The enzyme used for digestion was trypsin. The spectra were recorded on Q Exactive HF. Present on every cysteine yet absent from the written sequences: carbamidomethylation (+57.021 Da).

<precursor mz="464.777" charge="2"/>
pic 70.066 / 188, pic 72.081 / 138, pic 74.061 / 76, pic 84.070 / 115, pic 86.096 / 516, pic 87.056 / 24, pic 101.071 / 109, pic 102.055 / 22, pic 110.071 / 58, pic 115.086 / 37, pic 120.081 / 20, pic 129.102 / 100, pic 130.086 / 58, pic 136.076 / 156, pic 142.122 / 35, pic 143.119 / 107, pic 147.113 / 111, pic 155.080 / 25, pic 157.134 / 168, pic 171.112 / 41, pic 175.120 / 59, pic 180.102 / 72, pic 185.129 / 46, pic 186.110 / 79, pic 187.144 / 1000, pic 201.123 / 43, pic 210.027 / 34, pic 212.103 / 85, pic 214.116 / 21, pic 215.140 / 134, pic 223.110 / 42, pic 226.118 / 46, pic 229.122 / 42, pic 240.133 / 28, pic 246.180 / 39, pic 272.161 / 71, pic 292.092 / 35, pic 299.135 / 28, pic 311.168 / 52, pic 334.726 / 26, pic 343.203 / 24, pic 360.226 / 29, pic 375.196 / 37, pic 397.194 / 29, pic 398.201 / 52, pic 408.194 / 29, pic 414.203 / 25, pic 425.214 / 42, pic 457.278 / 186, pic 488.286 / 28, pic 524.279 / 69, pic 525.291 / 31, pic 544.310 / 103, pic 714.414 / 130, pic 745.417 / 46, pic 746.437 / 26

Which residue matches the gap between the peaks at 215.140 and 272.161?
The gap amounts to 57.021; the matching residue is glycine (G) at residue mass 57.021.

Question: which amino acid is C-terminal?
Lysine, symbol K.

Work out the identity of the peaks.
147.11 -> y1, 246.18 -> y2, 360.23 -> y3, 457.28 -> y4, 544.31 -> y5, 714.41 -> y7, 215.14 -> b2, 272.16 -> b3, 129.10 -> y1-H2O, 130.09 -> y1-NH3, 343.20 -> y3-NH3, 74.06 -> a1, 187.14 -> a2, 143.12 -> internal LG-CO, 171.11 -> internal LG, 201.12 -> internal IS, 212.10 -> internal PN, 299.14 -> internal SPN, 398.20 -> internal SPNV, 70.07 -> imm. P, 72.08 -> imm. V, 86.10 -> imm. L/I, 87.06 -> imm. N

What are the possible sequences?
TLGISPNVK
Probability correct: 0.99

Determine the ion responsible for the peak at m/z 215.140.
That's b2 at m/z 215.140, in other words the first 2 residues (TL), charge 1+.

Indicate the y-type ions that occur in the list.
y1, y2, y3, y4, y5 and y7.